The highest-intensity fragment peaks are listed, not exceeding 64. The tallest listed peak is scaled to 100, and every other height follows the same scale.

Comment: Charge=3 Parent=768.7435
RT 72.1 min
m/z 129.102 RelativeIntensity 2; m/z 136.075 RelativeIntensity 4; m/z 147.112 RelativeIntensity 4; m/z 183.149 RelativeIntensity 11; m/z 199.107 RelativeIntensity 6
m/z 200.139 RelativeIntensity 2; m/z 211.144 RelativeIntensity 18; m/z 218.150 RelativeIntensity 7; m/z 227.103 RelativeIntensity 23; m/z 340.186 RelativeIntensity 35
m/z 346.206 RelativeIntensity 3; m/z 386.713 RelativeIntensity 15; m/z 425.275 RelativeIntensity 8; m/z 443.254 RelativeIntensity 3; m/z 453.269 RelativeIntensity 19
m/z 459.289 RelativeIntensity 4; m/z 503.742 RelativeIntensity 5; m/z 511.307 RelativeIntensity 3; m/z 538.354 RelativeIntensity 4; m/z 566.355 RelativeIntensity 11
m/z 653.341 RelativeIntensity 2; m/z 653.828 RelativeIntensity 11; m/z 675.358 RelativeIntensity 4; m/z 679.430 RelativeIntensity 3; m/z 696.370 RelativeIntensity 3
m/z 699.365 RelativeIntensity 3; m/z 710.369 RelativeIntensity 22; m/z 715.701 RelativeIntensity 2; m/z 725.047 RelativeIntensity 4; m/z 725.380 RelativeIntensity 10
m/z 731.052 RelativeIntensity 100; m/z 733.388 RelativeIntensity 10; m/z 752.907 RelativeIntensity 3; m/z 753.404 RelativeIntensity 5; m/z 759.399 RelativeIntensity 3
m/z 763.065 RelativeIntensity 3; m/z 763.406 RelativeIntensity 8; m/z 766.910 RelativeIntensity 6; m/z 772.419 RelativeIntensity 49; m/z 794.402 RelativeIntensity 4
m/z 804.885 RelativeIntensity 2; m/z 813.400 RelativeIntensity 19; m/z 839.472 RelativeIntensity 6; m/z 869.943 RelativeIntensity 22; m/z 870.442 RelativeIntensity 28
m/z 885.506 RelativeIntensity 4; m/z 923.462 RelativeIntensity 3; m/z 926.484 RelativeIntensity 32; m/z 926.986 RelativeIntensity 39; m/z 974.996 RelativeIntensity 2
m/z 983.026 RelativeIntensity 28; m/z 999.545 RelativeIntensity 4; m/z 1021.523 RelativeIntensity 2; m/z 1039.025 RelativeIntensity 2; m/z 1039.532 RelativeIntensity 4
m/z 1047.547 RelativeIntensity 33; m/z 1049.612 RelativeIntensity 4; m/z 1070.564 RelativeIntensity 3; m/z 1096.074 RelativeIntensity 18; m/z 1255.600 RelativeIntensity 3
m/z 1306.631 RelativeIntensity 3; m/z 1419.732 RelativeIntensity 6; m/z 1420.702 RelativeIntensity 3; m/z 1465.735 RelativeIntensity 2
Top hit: no confident match
Precursor neutral mass: 2303.209 Da

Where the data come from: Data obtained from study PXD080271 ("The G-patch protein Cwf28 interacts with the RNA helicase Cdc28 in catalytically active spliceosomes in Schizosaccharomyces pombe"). The sample was obtained from Schizosaccharomyces pombe. Recorded for this sample: strain: h- cwf28-TAP::KanMX4; genotype: Cwf28 C-terminally TAP-tagged; material: tandem affinity purification eluate from cells; treatment: bait: Cwf28-TAP; medium: YE + 5S, 32 °C; extract: tandem affinity purification, tryptic digest. Protease for the digest: trypsin. Note that the data were acquired on LTQ Orbitrap Elite with HCD fragmentation.